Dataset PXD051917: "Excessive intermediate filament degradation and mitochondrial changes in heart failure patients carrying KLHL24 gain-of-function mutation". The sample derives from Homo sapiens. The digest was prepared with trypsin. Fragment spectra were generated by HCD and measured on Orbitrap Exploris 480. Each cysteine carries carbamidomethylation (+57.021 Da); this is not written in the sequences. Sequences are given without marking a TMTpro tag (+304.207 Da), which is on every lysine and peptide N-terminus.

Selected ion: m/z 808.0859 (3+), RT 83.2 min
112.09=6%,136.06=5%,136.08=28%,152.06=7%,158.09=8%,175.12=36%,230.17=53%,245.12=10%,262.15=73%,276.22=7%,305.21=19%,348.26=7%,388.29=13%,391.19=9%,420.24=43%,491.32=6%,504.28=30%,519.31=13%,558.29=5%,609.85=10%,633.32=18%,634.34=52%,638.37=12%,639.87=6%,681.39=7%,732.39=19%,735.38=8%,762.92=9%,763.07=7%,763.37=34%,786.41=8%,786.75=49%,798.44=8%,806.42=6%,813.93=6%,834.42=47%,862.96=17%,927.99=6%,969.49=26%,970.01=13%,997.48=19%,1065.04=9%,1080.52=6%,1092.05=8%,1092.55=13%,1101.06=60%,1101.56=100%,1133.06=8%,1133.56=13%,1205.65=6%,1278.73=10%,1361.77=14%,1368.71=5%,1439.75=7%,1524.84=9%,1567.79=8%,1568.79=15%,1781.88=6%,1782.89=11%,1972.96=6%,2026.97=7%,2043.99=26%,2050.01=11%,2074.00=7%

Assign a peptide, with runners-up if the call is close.
DVDEAYM[Oxidation]NKVELESR (very strong, 99%)

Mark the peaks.
112.09: imm(R-NH3); 136.08: imm(Y); 158.09: y1-NH3; 175.12: y1; 245.12: y2-NH3; 262.15: y2; 305.21: cleaved tag; 391.19: y3; 420.24: b1; 491.32: a2; 504.28: y4; 519.31: b2; 633.32: y5; 634.34: b3; 639.87: y8++; 732.39: y6; 735.38: a4; 763.37: b4; 786.41: y10-NH3++; 786.75: precursor-CH4SO+++; 806.42: a5; 834.42: b5; 969.49: a6; 997.48: b6; 1080.52: b7-CH4SO; 1278.73: y8; 1361.77: y9-CH4SO; 1524.84: y10-CH4SO